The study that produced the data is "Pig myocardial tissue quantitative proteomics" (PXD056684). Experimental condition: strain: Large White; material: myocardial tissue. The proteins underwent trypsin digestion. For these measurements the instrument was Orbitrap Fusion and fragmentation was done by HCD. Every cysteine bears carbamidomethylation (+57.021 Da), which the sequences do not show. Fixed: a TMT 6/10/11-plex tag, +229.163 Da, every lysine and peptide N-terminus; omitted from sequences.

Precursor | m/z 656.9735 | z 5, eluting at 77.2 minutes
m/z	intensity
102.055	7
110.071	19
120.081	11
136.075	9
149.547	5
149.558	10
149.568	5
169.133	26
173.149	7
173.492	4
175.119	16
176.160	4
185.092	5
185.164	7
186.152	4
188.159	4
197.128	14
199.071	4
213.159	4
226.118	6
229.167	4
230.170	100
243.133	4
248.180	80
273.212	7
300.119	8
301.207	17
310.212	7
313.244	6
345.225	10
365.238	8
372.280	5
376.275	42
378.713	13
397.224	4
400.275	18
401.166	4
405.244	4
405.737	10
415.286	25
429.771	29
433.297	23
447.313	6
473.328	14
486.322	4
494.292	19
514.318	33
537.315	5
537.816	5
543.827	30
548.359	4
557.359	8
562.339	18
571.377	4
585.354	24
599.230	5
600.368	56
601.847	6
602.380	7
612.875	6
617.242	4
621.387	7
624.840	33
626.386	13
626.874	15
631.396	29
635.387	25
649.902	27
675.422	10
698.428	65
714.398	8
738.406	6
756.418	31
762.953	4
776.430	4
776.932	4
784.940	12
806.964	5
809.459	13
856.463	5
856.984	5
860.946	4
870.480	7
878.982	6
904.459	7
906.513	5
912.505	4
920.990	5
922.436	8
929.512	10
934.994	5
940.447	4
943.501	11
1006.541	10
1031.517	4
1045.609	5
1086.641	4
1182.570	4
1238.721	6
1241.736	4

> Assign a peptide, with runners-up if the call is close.
AVNANGVGKPSDTSEPVLVEARPGTK
Probability correct: 98%

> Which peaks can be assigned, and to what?
y1 376.28, y4 631.40, y6²⁺ 429.77, y7²⁺ 494.29, y8 1086.64, y8²⁺ 543.83, y9²⁺ 600.37, y10²⁺ 649.90, y11²⁺ 698.43, y12²⁺ 762.95, y14²⁺ 856.98, y17²⁺ 1006.54, y19³⁺ 809.46, b1 301.21, b2 400.28, b3 514.32, b4 585.35, b6 756.42, b8 912.51, b9²⁺ 635.39, b12²⁺ 784.94, b14²⁺ 878.98, b15²⁺ 943.50, b6-H2O 738.41, b9-H2O²⁺ 626.39, b9-NH3²⁺ 626.87, b12-NH3²⁺ 776.43, b15-NH3²⁺ 934.99, a1 273.21, a2 372.28, a3 486.32, a4 557.36, int PV-CO 169.13, int PS 185.09, int VL-CO 185.16, int PV 197.13, int VL 213.16, int PSD 300.12, int PVL 310.21, int PSDT 401.17, int GK 415.29, int GVGK 571.38, int PSDTSE 617.24, Imm-E 102.06, tag ion 230.17, b12-NH3²⁺ isotope 776.93

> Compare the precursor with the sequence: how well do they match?
Against the calculated m/z of 656.9752, the error is -2.6 ppm.

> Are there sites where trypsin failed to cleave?
Missed cleavages: none.

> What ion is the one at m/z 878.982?
At m/z 878.982 the ion is b14²⁺, which denotes the first 14 residues (AVNANGVGKPSDTS), charge 2+.

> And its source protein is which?
Myomesin 2 (MYOM2, A0A8D1E6J6), residues 911 to 936 (other genes whose proteins hold it: 1).